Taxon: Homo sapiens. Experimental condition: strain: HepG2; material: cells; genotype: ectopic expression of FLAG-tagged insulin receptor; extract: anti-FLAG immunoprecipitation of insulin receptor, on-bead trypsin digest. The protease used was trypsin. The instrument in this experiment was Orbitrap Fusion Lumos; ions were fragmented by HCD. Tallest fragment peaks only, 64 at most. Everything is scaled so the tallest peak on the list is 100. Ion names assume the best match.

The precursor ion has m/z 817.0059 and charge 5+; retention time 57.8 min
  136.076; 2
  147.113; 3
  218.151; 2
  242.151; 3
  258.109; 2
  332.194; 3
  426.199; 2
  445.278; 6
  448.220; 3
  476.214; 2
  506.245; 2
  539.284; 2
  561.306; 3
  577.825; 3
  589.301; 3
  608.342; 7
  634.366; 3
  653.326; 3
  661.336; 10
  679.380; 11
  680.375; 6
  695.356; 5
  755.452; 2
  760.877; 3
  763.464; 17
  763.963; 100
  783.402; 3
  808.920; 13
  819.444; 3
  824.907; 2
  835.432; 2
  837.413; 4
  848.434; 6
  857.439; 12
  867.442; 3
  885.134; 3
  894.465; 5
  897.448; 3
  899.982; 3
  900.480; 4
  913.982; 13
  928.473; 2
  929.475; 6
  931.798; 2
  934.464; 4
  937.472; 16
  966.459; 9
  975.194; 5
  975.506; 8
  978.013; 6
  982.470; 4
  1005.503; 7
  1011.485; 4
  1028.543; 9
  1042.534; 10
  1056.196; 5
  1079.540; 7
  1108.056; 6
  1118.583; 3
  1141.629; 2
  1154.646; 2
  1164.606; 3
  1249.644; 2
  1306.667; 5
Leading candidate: unidentified